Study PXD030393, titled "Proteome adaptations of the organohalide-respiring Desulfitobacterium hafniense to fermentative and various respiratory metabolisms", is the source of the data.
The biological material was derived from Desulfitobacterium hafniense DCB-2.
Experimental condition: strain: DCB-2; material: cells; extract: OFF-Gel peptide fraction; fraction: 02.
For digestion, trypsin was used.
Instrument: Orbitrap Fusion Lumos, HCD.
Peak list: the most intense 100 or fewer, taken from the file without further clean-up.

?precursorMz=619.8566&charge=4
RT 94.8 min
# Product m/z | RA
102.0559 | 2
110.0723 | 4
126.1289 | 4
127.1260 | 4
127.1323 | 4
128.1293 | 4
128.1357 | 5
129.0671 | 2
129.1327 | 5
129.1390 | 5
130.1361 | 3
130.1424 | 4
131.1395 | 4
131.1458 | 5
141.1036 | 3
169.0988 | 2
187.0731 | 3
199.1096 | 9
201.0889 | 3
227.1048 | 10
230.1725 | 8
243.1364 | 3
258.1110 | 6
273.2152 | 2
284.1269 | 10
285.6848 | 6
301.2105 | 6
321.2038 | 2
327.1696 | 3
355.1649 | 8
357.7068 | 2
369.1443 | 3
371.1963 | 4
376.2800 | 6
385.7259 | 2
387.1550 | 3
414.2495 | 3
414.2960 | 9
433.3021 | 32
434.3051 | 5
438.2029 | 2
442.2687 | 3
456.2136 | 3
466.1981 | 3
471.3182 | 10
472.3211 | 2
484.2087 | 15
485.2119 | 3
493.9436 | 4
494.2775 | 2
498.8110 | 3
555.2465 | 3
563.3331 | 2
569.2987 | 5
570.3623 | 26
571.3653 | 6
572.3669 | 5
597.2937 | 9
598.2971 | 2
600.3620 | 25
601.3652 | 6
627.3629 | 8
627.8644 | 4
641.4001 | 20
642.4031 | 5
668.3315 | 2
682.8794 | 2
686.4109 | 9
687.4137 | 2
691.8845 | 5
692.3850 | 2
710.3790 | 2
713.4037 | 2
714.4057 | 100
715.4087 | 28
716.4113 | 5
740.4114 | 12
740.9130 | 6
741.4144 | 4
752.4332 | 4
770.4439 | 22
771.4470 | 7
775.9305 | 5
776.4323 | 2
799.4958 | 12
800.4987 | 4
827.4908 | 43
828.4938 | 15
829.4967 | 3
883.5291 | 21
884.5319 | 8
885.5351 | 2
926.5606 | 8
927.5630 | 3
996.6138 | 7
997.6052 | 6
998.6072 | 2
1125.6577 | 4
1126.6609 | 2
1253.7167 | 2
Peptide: [+229.1629]-ALGENLVAPEGAEIIEAHGK[+229.1629] 0.99
Theoretical neutral mass: 2475.3739 Da
Intensity explained: 94%
Cleavages seen: 18 of 19
Taxon: Desulfitobacterium hafniense
Stretches of unproven order: G11-A12
Matched peaks:
m/z 102.0559: imm. E
m/z 110.0723: imm. H
m/z 126.1289: reporter ion
m/z 127.1260: reporter ion
m/z 127.1323: reporter ion
m/z 128.1293: reporter ion
m/z 128.1357: reporter ion
m/z 129.0671: internal-GA
m/z 129.1327: reporter ion
m/z 129.1390: reporter ion
m/z 130.1361: reporter ion
m/z 130.1424: reporter ion
m/z 131.1395: reporter ion
m/z 131.1458: reporter ion
m/z 141.1036: internal-AP-CO
m/z 169.0988: internal-AP
m/z 187.0731: internal-GE
m/z 199.1096: internal-PE-CO
m/z 201.0889: internal-AE
m/z 227.1048: internal-PE
m/z 230.1725: whole tag
m/z 243.1364: internal-EI
m/z 258.1110: internal-EGA
m/z 273.2152: a1
m/z 284.1269: internal-PEG
m/z 285.6848: y3++
m/z 301.2105: b1
m/z 321.2038: y4++
m/z 355.1649: internal-APEG
m/z 371.1963: internal-GAEI
m/z 376.2800: y1
m/z 385.7259: y5++
m/z 387.1550: internal-EGAE
m/z 414.2960: b2
m/z 433.3021: y2
m/z 434.3051: y2 iso1
m/z 442.2687: y6++
m/z 471.3182: b3
m/z 472.3211: b3 iso1
m/z 484.2087: internal-PEGAE
m/z 485.2119: internal-PEGAE iso1
m/z 493.9436: y12+++
m/z 494.2775: y12+++ iso1
m/z 498.8110: y7++
m/z 563.3331: y8++
m/z 570.3623: y3
m/z 571.3653: y3 iso1
m/z 572.3669: a4
m/z 597.2937: internal-PEGAEI
m/z 598.2971: internal-PEGAEI iso1
m/z 600.3620: b4
m/z 601.3652: b4 iso1
m/z 627.3629: y10++
m/z 627.8644: y10++ iso1
m/z 641.4001: y4
m/z 642.4031: y4 iso1
m/z 682.8794: y11-H2O++
m/z 686.4109: a5
m/z 687.4137: a5 iso1
m/z 691.8845: y11++
m/z 692.3850: y11++ iso1
m/z 714.4057: b5
m/z 715.4087: b5 iso1
m/z 716.4113: b5 iso2
m/z 740.4114: y12++
m/z 740.9130: y12++ iso1
m/z 741.4144: y12++ iso2
m/z 752.4332: y5-H2O
m/z 770.4439: y5
m/z 771.4470: y5 iso1
m/z 775.9305: y13++
m/z 776.4323: y13++ iso1
m/z 799.4958: a6
m/z 800.4987: a6 iso1
m/z 827.4908: b6
m/z 828.4938: b6 iso1
m/z 829.4967: b6 iso2
m/z 883.5291: y6
m/z 884.5319: y6 iso1
m/z 885.5351: y6 iso2
m/z 926.5606: b7
m/z 927.5630: b7 iso1
m/z 996.6138: y7
m/z 1125.6577: y8
m/z 1126.6609: y8 iso1
m/z 1253.7167: y10